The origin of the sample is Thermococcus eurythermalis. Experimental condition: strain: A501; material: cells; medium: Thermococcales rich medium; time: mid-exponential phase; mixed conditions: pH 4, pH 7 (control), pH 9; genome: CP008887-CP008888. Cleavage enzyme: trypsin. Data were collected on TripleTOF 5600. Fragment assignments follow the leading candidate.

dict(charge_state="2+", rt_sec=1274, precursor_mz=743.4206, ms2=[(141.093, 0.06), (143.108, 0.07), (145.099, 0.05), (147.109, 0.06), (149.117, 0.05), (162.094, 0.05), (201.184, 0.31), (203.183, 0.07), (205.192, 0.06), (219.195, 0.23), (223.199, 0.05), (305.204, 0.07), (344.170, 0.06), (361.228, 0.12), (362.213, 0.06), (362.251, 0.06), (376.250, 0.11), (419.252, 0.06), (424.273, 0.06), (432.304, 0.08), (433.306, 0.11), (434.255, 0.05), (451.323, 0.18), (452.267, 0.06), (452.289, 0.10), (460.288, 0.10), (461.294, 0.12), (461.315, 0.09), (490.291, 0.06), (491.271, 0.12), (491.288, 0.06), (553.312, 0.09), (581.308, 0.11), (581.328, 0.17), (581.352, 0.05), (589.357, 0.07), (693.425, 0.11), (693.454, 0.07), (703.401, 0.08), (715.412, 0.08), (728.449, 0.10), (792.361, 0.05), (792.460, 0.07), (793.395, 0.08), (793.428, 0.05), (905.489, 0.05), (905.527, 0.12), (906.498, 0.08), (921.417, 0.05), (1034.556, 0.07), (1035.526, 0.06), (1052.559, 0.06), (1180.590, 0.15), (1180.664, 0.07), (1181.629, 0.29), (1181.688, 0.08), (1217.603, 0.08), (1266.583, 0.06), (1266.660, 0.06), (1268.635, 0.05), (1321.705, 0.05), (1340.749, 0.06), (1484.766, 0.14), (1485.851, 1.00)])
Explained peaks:
433.306 → y1-H2O
451.323 → y1
452.289 → b1
581.328 → b2
693.454 → y3
793.395 → b4
905.527 → y5
906.498 → b5
1034.556 → y6
1035.526 → b6
1485.851 → parent
Interpretation: (itraq8)-FEPDIEK(itraq8) (almost certain)
PTMs: an iTRAQ 8-plex tag on the N-terminus and an iTRAQ 8-plex tag on K7
Molecular formula: C54[13C]14H108N14[15N]2O20
Theoretical neutral mass: 1484.8336 Da
Precursor mass error: -4.7 ppm
Explained intensity: 31%
Backbone bonds with an ion: 5 of 6
Taxon: Thermococcus eurythermalis
Precursor neutral mass: 1484.827 Da
Order taken from the database: P3-D4